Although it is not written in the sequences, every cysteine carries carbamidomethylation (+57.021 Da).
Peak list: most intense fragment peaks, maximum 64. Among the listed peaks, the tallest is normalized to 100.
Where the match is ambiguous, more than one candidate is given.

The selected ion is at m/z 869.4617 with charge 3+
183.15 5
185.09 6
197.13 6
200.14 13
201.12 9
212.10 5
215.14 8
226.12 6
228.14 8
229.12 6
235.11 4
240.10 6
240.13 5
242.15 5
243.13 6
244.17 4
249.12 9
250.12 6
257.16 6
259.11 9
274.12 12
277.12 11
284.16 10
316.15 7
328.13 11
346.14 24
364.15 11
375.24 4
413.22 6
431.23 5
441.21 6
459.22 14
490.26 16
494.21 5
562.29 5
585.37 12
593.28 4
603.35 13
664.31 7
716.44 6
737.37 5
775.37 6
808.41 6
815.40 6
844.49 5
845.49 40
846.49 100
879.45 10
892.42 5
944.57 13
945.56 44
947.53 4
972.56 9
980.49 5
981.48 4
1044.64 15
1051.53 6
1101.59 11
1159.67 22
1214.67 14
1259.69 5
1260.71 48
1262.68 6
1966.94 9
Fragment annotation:
490.26 → y4
1214.67 → y10
603.35 → y5
1101.59 → y9
972.56 → y8
716.44 → y6
226.12 → b2-H2O
844.49 → y7
235.11 → b4-H2O²⁺
Top hit: DKENSVLTYQTILEQQILSIDR (strong, 90%)
Mods: none
Chemical formula: C113H188N30O40
Monoisotopic mass: 2605.3599 Da
Mass error: +1.3 ppm
Protein match: Protein phosphatase 1L (Ppm1l, Q8BHN0)
Taxon: Mus musculus
Precursor neutral mass: 2605.363 Da
Residues the ladder does not order: D1-I12, S19-R22

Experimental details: This sample is of Mus musculus origin. Experimental condition: strain: NOD; material: pancreatic islets. Peptides were generated by digestion with trypsin. Instrument | timsTOF. Charge deconvolution was applied to those fragments whose charge was readable.